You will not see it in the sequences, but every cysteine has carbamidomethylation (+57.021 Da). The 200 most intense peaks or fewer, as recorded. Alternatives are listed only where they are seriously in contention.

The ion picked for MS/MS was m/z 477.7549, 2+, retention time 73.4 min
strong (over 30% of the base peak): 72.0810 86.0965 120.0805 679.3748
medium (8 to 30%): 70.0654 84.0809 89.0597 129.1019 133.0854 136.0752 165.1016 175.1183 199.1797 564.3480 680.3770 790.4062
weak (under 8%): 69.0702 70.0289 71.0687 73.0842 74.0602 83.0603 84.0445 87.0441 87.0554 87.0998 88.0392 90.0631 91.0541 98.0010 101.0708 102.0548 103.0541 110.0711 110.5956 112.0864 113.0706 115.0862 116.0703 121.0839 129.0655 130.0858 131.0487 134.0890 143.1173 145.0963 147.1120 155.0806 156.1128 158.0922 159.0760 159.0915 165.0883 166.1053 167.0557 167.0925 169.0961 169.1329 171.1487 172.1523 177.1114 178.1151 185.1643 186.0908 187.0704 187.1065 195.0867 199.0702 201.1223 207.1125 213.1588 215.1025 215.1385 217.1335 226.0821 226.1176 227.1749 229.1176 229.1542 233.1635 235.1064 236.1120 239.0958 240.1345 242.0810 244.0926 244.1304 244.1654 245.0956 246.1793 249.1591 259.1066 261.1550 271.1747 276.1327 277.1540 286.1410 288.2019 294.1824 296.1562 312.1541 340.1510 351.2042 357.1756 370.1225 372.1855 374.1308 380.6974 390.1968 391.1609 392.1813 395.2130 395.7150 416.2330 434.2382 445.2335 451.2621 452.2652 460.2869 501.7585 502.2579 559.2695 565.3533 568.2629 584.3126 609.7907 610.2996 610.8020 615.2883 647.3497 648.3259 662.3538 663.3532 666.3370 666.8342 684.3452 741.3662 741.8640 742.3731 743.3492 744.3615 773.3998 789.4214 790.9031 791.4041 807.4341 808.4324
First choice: FQDLYLR - 99%
Calculated monoisotopic mass: 953.4971 Da; Matched intensity: 56%; Bonds covered: 6 of 6; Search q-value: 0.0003; Species: Mytilus edulis; Stretches of unproven order: none
Labelled peaks: Q-NH3 immonium 84.0445; L/I immonium 86.0965; L/I immonium iso1 87.0998; D immonium 88.0392; Q immonium 101.0708; R-NH3 immonium 112.0864; F immonium 120.0805; F immonium iso1 121.0839; Y immonium 136.0752; y1-NH3 158.0922; y1 175.1183; int DL-CO 201.1223; int DL 229.1176; int QD 244.0926; int QD iso1 245.0956; int LY-CO 249.1591; b2-NH3 259.1066; y2-NH3 271.1747; b2 276.1327; int LY 277.1540; y2 288.2019; int QDL 357.1756; b3-NH3 374.1308; b3 391.1609; int DLY 392.1813; y6-H2O^2 395.2130; y6-H2O^2 iso1 395.7150; y3-NH3 434.2382; y3 451.2621; y3 iso1 452.2652; y4 564.3480; y4 iso1 565.3533; y5-NH3 662.3538; y5 679.3748; y5 iso1 680.3770; y6-H2O 789.4214; y6-NH3 790.4062; y6-NH3 iso1 791.4041; y6 807.4341; y6 iso1 808.4324

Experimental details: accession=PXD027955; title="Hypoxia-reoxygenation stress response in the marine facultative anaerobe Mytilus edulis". Derived from Mytilus edulis. Sample conditions: material: digestive gland mitochondria; extract: phosphoprotein enrichment; treatment: hypoxia-reoxygenation (10 min anoxia, 15 min reoxygenation). Cleaved with trypsin. Acquisition instrument: Q Exactive.